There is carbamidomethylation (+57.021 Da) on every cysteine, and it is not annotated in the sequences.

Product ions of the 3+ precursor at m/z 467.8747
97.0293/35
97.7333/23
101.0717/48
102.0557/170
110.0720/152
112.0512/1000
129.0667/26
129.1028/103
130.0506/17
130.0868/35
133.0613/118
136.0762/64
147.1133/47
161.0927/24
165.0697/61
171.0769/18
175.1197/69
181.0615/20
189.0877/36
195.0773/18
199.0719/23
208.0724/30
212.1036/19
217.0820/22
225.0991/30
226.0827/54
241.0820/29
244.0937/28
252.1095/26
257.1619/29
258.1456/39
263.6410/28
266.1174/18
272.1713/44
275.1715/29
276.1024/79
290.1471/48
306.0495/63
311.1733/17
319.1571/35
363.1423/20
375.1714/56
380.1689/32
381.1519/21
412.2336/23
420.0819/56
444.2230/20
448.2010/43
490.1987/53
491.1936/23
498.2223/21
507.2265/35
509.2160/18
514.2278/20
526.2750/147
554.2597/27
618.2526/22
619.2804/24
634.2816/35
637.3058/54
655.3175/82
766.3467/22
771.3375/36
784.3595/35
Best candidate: M(ox)QVDQEEGGHQK 99%
PTMs: oxidation on M1
Error: +2.3 ppm
Bond coverage: 9 of 11
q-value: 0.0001
Protein: Heat shock 70 kDa protein 4L (Hspa4l, P48722)
Protein's organism: Mus musculus
Measured neutral mass: 1400.602 Da
Labelled peaks: [(102.0557, "imm(E)"), (110.0720, "imm(H)"), (526.2750, "y(5)+"), (129.1028, "y(1)-H2O+"), (655.3175, "y(6)+"), (276.1024, "b(2)+"), (375.1714, "b(3)+"), (637.3058, "y(6)-H2O+"), (226.0827, "int. EGG-H2O"), (490.1987, "b(4)+"), (101.0717, "imm(Q)"), (147.1133, "y(1)+"), (448.2010, "y(8)-NH3++"), (258.1456, "y(2)-NH3+"), (784.3595, "y(7)+"), (130.0868, "y(1)-NH3+"), (319.1571, "y(6)-H2O++"), (380.1689, "int. GGHQ"), (275.1715, "y(2)+"), (257.1619, "y(2)-H2O+"), (244.0937, "int. EGG"), (263.6410, "y(5)++"), (554.2597, "b(5)-CH4SO+"), (252.1095, "int. GGH"), (619.2804, "y(11)-NH3++"), (412.2336, "y(3)+"), (618.2526, "b(5)+"), (766.3467, "y(7)-H2O+"), (381.1519, "int. EGGH"), (514.2278, "y(9)++"), (212.1036, "b(2)-CH4SO+"), (311.1733, "b(3)-CH4SO+")]

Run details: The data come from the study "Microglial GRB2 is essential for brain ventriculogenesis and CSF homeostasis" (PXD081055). The sample under study is from Mus musculus. Digested with trypsin. Tandem mass spectra were obtained on Q Exactive Plus by means of HCD fragmentation.